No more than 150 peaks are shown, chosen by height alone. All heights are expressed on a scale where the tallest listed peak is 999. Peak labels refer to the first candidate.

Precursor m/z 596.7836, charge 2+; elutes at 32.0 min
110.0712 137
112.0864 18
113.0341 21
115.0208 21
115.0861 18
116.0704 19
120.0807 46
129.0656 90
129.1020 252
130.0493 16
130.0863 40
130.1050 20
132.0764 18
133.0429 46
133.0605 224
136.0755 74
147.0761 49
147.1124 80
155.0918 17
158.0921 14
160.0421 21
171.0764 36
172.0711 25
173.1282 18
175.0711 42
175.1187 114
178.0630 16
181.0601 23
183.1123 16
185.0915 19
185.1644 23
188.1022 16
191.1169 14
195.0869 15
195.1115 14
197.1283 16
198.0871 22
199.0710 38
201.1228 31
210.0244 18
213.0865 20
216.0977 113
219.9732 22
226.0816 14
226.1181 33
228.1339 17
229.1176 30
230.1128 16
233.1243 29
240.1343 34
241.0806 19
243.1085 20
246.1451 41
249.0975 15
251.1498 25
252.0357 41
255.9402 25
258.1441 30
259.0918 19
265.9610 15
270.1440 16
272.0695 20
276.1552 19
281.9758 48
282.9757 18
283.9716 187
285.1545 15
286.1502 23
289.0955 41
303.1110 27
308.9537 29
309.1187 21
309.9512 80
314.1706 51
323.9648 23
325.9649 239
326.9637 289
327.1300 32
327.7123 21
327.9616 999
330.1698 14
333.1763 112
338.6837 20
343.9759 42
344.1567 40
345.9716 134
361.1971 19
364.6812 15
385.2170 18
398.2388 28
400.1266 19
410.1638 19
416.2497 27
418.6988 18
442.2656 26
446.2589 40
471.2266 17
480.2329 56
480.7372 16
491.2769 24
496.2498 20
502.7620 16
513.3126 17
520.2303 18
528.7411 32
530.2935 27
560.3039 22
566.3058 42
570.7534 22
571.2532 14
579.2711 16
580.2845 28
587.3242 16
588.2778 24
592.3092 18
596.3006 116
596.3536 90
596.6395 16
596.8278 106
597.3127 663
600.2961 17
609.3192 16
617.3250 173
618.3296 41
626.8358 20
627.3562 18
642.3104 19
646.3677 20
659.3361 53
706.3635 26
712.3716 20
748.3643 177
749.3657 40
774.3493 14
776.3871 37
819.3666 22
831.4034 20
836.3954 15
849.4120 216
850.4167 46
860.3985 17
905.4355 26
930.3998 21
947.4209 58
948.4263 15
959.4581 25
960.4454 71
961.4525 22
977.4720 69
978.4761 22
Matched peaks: 147.11 y1, 276.16 y2, 333.18 y3, 446.26 y4, 560.30 y5, 617.33 y6, 748.36 y7, 849.41 y8, 977.47 y9, 216.10 b2, 344.16 b3, 860.40 b8, 129.10 y1-18, 130.09 y1-17, 258.14 y2-18, 600.30 y6-17, 831.40 y8-18, 959.46 y9-18, 960.45 y9-17, 480.23 y9-18(2+), 198.09 b2-18, 199.07 b2-17, 327.13 b3-17, 188.10 a2, 285.15 int GNI, 303.11 int MGN, 130.11 y1-18 M+1, 480.74 y9-18(2+) M+1, 618.33 y6 M+1, 749.37 y7 M+1, 850.42 y8 M+1, 961.45 y9-17 M+1, 978.48 y9 M+1
Proposed sequence: TNQTMGNIGEK
P(correct): 0.99
Theoretical neutral mass: 1191.5554 Da
Error: -2.3 ppm
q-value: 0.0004
Protein match: Seed maturation protein PM30 (PM30, Q9XET0)
Location: 21-31
Precursor neutral mass: 1191.553 Da

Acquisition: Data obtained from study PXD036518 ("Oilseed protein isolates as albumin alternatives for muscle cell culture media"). The sample: organism: Glycine max; material: soybean protein isolate; extract: alkaline extraction, acid precipitation, soluble at pH 7.2, ultrafiltration 3 kDa. Digestion enzyme: trypsin. Acquisition details: instrument Orbitrap Exploris 480, fragmentation HCD.